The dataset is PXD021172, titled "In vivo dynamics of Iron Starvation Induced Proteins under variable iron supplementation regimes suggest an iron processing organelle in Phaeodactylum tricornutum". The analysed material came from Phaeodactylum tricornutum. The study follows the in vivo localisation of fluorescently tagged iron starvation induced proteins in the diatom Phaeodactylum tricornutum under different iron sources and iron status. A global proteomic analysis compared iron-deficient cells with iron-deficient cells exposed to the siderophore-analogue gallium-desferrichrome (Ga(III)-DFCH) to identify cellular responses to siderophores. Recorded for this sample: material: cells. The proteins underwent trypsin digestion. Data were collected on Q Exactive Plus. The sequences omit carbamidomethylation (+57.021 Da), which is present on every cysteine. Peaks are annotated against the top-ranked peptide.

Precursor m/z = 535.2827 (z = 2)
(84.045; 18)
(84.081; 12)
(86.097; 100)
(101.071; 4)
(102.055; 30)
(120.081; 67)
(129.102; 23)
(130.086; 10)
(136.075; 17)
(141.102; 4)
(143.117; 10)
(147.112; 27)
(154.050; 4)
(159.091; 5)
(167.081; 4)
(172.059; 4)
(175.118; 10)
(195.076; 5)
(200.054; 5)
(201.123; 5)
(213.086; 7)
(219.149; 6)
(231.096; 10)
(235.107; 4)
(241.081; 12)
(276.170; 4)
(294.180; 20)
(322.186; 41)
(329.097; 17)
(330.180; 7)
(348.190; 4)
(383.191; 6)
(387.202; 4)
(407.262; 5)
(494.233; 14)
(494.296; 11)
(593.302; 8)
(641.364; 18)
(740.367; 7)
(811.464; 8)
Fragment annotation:
| m/z | ion |
|---|---|
| 84.045 | imm(E-H2O) |
| 84.081 | imm(K-NH3) |
| 86.097 | imm(L/I) |
| 102.055 | a1 |
| 120.081 | imm(F) |
| 129.102 | y1-H2O |
| 130.086 | y1-NH3 |
| 147.112 | y1 |
| 201.123 | int SL |
| 231.096 | a2 |
| 235.107 | int FS |
| 241.081 | b2-H2O |
| 276.170 | y2-H2O |
| 294.180 | y2 |
| 330.180 | int LFS-H2O |
| 348.190 | int LFS |
| 407.262 | y3 |
| 494.296 | y4 |
| 641.364 | y5 |
| 811.464 | y7 |
Leading candidate: EEGLFSLFK (confident)
Mods: none; Calculated monoisotopic mass: 1068.5492 Da; Mass error: +1.6 ppm; Cleavages seen: 6 of 8; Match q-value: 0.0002; Protein match: Uncharacterized protein (PHATRDRAFT_11866, B7FWP6); Protein positions: 152-160; Protein's organism: Phaeodactylum tricornutum; Order not shown by the fragments: G3-L4